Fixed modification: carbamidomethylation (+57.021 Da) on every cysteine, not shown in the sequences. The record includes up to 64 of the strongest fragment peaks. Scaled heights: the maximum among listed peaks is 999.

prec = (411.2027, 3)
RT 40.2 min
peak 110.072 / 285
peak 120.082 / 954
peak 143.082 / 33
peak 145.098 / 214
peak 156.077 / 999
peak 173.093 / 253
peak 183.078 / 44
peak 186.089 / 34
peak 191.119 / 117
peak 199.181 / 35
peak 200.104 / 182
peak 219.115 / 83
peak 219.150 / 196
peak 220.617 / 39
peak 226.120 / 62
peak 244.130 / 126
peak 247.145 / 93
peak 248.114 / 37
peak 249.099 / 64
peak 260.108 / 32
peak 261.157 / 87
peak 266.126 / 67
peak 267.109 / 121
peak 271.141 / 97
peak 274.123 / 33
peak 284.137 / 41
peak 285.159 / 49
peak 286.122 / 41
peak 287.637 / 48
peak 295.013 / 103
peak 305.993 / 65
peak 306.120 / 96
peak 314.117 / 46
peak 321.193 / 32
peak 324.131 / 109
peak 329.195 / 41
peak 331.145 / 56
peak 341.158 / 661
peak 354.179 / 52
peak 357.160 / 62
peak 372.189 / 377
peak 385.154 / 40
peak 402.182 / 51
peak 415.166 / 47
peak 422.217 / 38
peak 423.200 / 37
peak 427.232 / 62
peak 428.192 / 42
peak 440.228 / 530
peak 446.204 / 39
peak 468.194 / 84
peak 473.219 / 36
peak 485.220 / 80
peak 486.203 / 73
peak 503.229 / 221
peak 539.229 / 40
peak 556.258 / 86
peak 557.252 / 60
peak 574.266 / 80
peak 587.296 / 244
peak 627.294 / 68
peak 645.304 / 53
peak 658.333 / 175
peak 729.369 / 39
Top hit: TAAQMAAFVGQH (prob. 0.99)
Theoretical neutral mass: 1230.5815 Da
Precursor mass error: +3.8 ppm
Share of listed intensity explained: 85%
Backbone bonds with an ion: 10 of 11
Protein: Ankyrin repeat and MYND domain-containing protein 2 (ANKMY2, Q8IV38)
Residues: 115-126
Neutral mass: 1230.586 Da
Fragment matches: 110.072 -> Imm-H; 120.082 -> Imm-F; 143.082 -> AA internal; 145.098 -> a2; 156.077 -> y1; 173.093 -> b2; 186.089 -> GQ internal; 191.119 -> AF-28 internal; 200.104 -> AQ internal; 219.115 -> AF internal; 219.150 -> FV-28 internal; 220.617 -> y4^2+; 226.120 -> b3-18; 244.130 -> b3; 247.145 -> FV internal; 260.108 -> QM internal; 266.126 -> y2-18; 267.109 -> y2-17; 271.141 -> AAQ internal; 274.123 -> MAA internal; 284.137 -> y2; 285.159 -> VGQ internal; 324.131 -> y3-17; 331.145 -> AQM internal; 341.158 -> y3; 354.179 -> b4-18; 372.189 -> b4; 402.182 -> AAQM internal; 422.217 -> y4-18; 423.200 -> y4-17; 440.228 -> y4; 485.220 -> b5-18; 486.203 -> b5-17; 503.229 -> b5; 556.258 -> b6-18; 574.266 -> b6; 587.296 -> y5; 627.294 -> b7-18; 645.304 -> b7; 658.333 -> y6; 729.369 -> y7

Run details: The specimen is from Homo sapiens. Fragmentation = HCD.